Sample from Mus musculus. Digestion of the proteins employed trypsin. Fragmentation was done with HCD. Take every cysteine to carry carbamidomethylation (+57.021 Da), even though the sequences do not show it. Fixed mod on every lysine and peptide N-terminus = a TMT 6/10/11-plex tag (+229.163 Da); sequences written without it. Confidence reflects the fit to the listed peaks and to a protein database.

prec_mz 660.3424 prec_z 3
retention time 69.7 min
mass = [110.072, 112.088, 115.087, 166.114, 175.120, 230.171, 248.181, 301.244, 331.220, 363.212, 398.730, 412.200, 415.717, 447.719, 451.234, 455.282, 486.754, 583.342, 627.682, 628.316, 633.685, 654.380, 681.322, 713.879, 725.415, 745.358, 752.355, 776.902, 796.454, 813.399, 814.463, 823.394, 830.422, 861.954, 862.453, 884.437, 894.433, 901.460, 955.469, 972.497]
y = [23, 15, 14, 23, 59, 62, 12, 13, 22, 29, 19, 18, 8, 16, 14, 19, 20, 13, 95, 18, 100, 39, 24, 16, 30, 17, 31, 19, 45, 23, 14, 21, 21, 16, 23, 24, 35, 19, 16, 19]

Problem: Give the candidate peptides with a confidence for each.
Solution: VGS[+79.9663]AGAAALAAGGAGGAERR (firm, 99%)

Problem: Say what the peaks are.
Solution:
175.120	y1
331.220	y2
166.114	y2^2+
830.422	y9
415.717	y9^2+
901.460	y10
451.234	y10^2+
972.497	y11
486.754	y11^2+
713.879	y17^2+
681.322	b5
752.355	b6
823.394	b7
894.433	b8
628.316	y6-NH3
813.399	y9-NH3
884.437	y10-NH3
955.469	y11-NH3
776.902	y19-H3PO4^2+
455.282	b3-H3PO4
583.342	b5-H3PO4
654.380	b6-H3PO4
725.415	b7-H3PO4
796.454	b8-H3PO4
301.244	a1
627.682	p-H3PO4^3+
112.088	imm(R-NH3)
230.171	whole tag

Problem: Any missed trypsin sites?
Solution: 1, after R19.

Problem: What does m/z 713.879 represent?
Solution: mz=713.879; ion=y17^2+; description=the last 17 residues (AGAAALAAGGAGGAERR), charge 2+

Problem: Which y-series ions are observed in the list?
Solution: y1, y2, y9, y10, y11 and y17.

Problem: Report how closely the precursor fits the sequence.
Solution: With a calculated m/z of 660.3389, the error comes to +5.3 ppm.